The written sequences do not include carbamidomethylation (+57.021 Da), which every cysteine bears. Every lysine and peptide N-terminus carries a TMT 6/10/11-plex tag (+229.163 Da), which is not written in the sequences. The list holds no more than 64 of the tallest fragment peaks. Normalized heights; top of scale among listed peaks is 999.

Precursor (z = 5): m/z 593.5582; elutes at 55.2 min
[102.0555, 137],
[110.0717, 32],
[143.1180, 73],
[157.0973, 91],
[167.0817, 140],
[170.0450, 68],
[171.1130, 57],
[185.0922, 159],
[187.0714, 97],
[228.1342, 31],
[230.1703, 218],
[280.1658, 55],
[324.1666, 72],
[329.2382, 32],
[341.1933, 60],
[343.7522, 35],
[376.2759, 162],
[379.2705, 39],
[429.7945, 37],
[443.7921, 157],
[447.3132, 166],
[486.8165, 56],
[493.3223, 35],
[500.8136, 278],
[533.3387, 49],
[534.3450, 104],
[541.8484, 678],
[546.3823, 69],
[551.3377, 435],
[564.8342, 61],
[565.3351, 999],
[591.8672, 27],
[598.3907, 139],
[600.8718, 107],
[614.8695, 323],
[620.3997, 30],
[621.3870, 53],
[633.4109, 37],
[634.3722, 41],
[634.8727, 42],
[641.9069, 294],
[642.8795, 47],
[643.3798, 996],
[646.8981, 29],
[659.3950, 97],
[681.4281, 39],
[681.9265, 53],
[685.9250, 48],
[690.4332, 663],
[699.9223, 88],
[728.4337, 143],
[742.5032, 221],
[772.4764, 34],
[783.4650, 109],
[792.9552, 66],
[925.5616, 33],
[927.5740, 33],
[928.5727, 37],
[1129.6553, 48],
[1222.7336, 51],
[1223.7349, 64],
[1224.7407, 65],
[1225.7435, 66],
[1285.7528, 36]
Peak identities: 102.0555 [imm(E)], 143.1180 [int(GI-28)], 157.0973 [int(VG)], 167.0817 [int(PS-18)], 171.1130 [int(GI)], 185.0922 [int(PS)], 187.0714 [int(GE)], 228.1342 [int(GIG)], 230.1703 [whole tag], 329.2382 [b1], 341.1933 [int(PSR)], 343.7522 [b2^2], 376.2759 [y1], 379.2705 [b3^2], 443.7921 [b4^2], 447.3132 [y2], 493.3223 [y7^2], 500.8136 [b5^2], 533.3387 [y8-17^2], 541.8484 [y8^2], 546.3823 [y3], 565.3351 [b6^2], 598.3907 [y9^2], 614.8695 [b7^2], 634.3722 [b8-18^2], 634.8727 [b8-17^2], 641.9069 [y10^2], 643.3798 [b8^2], 681.4281 [y11-18^2], 681.9265 [y11-17^2], 690.4332 [y11^2], 699.9223 [b9^2], 728.4337 [b10^2], 742.5032 [y5], 783.4650 [y13^2], 792.9552 [b11^2], 1129.6553 [b6], 1285.7528 [b8]
Peptide: VKAENEVGIGEPSLPSRPVVAK (prob. 99%)
Modified residues: only the fixed ones
Chemical formula: C124[13C]12H230N31[15N]3O38
Calculated monoisotopic mass: 2962.7424 Da
Mass error: +4.1 ppm
Matched intensity: 80%
Precursor neutral mass: 2962.755 Da
Order not shown by the fragments: S16-R17, P18-V19

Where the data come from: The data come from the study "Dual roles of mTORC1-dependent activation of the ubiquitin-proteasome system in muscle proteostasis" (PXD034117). Species sampled: Mus musculus. Experimental condition: material: skeletal muscle. The proteins were cleaved with trypsin. The spectra were recorded on Q Exactive HF.